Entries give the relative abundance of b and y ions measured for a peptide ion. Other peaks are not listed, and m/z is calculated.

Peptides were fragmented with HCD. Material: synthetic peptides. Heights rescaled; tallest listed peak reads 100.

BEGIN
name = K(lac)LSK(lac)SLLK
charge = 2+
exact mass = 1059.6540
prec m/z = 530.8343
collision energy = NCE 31
MZ | rel. int. | Ion
:--- | :--- | :---
147.113 | 61 | y1+
260.197 | 20 | y2+
314.207 | 7 | b2+
401.239 | 49 | b3+
430.776 | 5 | y7++
460.313 | 28 | y4+
601.356 | 28 | b4+
660.429 | 100 | y5+
801.472 | 19 | b6+
860.545 | 43 | y7+
914.556 | 8 | b7+
END

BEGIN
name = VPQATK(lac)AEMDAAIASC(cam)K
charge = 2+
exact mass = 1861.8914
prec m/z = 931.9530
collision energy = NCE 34
MZ | rel. int. | Ion
:--- | :--- | :---
147.113 | 58 | y1+
197.128 | 56 | b2+
325.187 | 56 | b3+
396.224 | 100 | b4+
497.272 | 22 | b5+
607.790 | 27 | b11++
697.388 | 36 | b6+
768.425 | 27 | b7+
897.468 | 31 | b8+
1143.535 | 44 | b10+
1214.572 | 19 | b11+
1285.609 | 26 | b12+
END

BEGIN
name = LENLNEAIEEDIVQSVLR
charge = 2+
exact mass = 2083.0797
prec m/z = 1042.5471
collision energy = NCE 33
MZ | rel. int. | Ion
:--- | :--- | :---
175.119 | 55 | y1+
243.134 | 71 | b2+
288.203 | 29 | y2+
357.177 | 80 | b3+
470.261 | 13 | b4+
474.303 | 21 | y4+
602.362 | 22 | y5+
701.430 | 20 | y6+
814.515 | 65 | y7+
929.541 | 43 | y8+
1058.584 | 57 | y9+
1187.627 | 97 | y10+
1300.711 | 100 | y11+
1371.748 | 91 | y12+
1500.790 | 26 | y13+
1614.833 | 29 | y14+
END

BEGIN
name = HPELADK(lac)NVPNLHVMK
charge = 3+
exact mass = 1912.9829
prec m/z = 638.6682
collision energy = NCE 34
MZ | rel. int. | Ion
:--- | :--- | :---
147.113 | 19 | y1+
235.119 | 25 | b2+
278.153 | 7 | y2+
377.222 | 6 | y3+
419.734 | 17 | y7++
432.217 | 5 | b7++
477.246 | 8 | b4+
489.238 | 3 | b8++
514.281 | 15 | y4+
538.772 | 3 | b9++
548.283 | 12 | b5+
627.365 | 6 | y5+
663.310 | 21 | b6+
741.408 | 9 | y6+
769.392 | 2 | b13++
838.460 | 100 | y7+
863.426 | 19 | b7+
937.529 | 6 | y8+
977.469 | 36 | b8+
1076.537 | 7 | b9+
END

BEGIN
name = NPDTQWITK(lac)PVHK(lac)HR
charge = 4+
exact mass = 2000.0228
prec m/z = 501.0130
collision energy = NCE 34
MZ | rel. int. | Ion
:--- | :--- | :---
175.119 | 24 | y1+
212.103 | 11 | b2+
312.178 | 7 | y2+
325.180 | 13 | y4++
327.130 | 5 | b3+
374.714 | 5 | y5++
423.241 | 45 | y6++
428.178 | 6 | b4+
512.294 | 13 | y3+
523.299 | 18 | y7++
556.236 | 11 | b5+
573.823 | 38 | y8++
630.365 | 13 | y9++
649.353 | 22 | y4+
742.315 | 10 | b6+
748.421 | 7 | y5+
845.474 | 100 | y6+
1045.590 | 3 | y7+
1146.638 | 4 | y8+
END

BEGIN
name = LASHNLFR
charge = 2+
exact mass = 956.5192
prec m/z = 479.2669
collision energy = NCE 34
MZ | rel. int. | Ion
:--- | :--- | :---
175.119 | 100 | y1+
185.128 | 15 | b2+
272.160 | 24 | b3+
322.187 | 8 | y2+
343.690 | 24 | y5++
387.206 | 18 | y6++
422.725 | 10 | y7++
435.271 | 10 | y3+
549.314 | 29 | y4+
686.373 | 11 | y5+
773.405 | 20 | y6+
844.442 | 13 | y7+
END

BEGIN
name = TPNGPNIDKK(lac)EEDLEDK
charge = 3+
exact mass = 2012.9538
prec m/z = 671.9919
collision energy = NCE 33
MZ | rel. int. | Ion
:--- | :--- | :---
147.113 | 48 | y1+
199.108 | 49 | b2+
262.140 | 100 | y2+
313.151 | 3 | b3+
370.172 | 18 | b4+
391.182 | 24 | y3+
504.266 | 48 | y4+
539.251 | 15 | y8++
569.299 | 3 | b10++
581.268 | 10 | b6+
603.298 | 25 | y9++
619.293 | 30 | y5+
633.820 | 6 | b11++
660.812 | 26 | y10++
694.352 | 6 | b7+
698.341 | 5 | b12++
717.354 | 16 | y11++
748.336 | 41 | y6+
755.855 | 14 | b13++
774.375 | 11 | y12++
809.379 | 18 | b8+
822.902 | 49 | y13++
851.413 | 94 | y14++
877.379 | 65 | y7+
908.434 | 92 | y15++
937.474 | 11 | b9+
956.960 | 13 | y16++
1077.495 | 57 | y8+
1320.617 | 28 | y10+
1433.701 | 7 | y11+
1510.702 | 3 | b13+
1547.744 | 3 | y12+
END

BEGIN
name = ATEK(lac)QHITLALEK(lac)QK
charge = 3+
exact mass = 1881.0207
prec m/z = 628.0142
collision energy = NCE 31
MZ | rel. int. | Ion
:--- | :--- | :---
147.113 | 29 | y1+
173.092 | 73 | b2+
275.171 | 16 | y2+
302.669 | 2 | y4++
359.211 | 18 | y5++
384.188 | 7 | b6++
394.729 | 3 | y6++
440.730 | 7 | b7++
451.271 | 4 | y7++
475.287 | 39 | y3+
502.251 | 5 | b4+
558.337 | 10 | y9++
583.314 | 4 | b10++
604.330 | 89 | y4+
626.867 | 36 | y10++
630.309 | 6 | b5+
717.414 | 78 | y5+
767.368 | 12 | b6+
788.451 | 56 | y6+
790.954 | 76 | y12++
855.475 | 100 | y13++
901.535 | 61 | y7+
905.999 | 39 | y14++
981.500 | 4 | b8+
1002.583 | 84 | y8+
1094.584 | 10 | b9+
1115.667 | 23 | y9+
1165.621 | 10 | b10+
1252.726 | 15 | y10+
1278.705 | 3 | b11+
1407.748 | 3 | b12+
END